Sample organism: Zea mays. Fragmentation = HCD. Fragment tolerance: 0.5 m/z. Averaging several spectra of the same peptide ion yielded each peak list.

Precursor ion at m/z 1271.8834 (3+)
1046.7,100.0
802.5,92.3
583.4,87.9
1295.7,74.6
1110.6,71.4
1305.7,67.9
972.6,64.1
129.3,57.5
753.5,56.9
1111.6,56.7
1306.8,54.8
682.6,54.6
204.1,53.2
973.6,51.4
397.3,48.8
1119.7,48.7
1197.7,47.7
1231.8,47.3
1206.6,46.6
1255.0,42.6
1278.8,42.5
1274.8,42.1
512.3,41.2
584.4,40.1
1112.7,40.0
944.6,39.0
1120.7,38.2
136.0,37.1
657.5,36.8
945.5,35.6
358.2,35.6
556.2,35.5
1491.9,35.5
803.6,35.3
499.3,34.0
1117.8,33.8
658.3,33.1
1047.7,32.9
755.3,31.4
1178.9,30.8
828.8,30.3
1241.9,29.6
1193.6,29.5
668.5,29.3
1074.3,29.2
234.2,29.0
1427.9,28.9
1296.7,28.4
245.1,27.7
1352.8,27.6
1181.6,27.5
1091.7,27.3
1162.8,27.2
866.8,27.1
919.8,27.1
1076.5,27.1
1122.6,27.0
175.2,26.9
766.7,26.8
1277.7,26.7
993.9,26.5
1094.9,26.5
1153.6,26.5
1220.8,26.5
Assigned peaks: 234.2 -> y2 | 397.3 -> y3 | 499.3 -> b4 | 512.3 -> y4 | 583.4 -> y5 | 584.4 -> y5 isotope | 753.5 -> y7 | 802.5 -> b7 | 803.6 -> b7 isotope | 866.8 -> y8 | 972.6 -> b9 | 1091.7 -> a10 | 1110.6 -> y10 | 1111.6 -> y10 isotope | 1119.7 -> b10 | 1120.7 -> b10 isotope | 1181.6 -> y11 | 1206.6 -> b11 | 1255.0 -> y22^2+ | 1277.7 -> y12-18 or a12 | 1295.7 -> y12 | 1296.7 -> y12 isotope | 1305.7 -> b12 | 1306.8 -> b12 isotope | 1352.8 -> b24^2+ | 1491.9 -> b14
Assignment: RNEVTSDGLFSVGEMEC[Carbamidomethyl]MGC[Carbamidomethyl]C[Carbamidomethyl]VNAPM[Oxidation]IAVADYSK (confidence 98%)
Elemental formula: C156H249N43O56S6 | Intensity explained: 47% | Bonds covered: 16 of 33 | Order taken from the database: R1-V4, T5-D7, G8-L9, G13-E14, M15-V22, P25-M26, A28-V29, S33-K34